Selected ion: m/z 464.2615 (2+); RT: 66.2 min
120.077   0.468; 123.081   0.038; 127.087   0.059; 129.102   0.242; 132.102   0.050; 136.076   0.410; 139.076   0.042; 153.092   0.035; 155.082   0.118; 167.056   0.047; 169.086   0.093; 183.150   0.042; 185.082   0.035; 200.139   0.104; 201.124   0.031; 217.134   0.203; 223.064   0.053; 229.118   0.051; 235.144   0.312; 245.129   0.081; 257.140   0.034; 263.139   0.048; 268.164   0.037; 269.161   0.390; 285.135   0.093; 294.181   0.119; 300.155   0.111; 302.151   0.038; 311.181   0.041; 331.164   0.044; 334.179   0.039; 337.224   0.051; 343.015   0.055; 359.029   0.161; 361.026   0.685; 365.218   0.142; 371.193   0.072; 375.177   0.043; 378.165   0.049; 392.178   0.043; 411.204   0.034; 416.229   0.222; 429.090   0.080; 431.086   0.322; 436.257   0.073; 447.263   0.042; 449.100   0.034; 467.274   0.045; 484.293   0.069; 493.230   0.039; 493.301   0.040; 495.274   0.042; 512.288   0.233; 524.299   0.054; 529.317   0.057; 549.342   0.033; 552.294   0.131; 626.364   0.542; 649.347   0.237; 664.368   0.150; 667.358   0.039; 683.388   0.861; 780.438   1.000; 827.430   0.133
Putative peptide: FPGPIFHL 99%
PTMs: none | Formula: C48H66N10O9 | Precursor error: +7.6 ppm | Share of listed intensity explained: 45% | Bond coverage: 7 of 7 | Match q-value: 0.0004 | Organism: Homo sapiens | Stretches of unproven order: none
Fragment matches: y7 780.438, y6 683.388, y5 626.364, y2 269.161, int PGPIFH 649.347, b5 512.288, y3 416.229, a2 217.134, int PGPI 365.218, b2 245.129, a5 484.293, y4 529.317, y1 132.102, int PIFH 495.274, b3 302.151, int GPI 268.164

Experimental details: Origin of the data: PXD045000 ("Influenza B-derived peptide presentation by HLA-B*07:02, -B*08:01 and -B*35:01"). organism=Homo sapiens. Experimental condition: strain: C1R.B*35:01; material: B-lymphoblastoid cells; genotype: transfected with HLA-B*35:01; treatment: uninfected; extract: HLA class I peptides immunopurified with W6/32 antibody; fraction: pool 2. No protease was added before measurement. Acquisition was done on Q Exactive.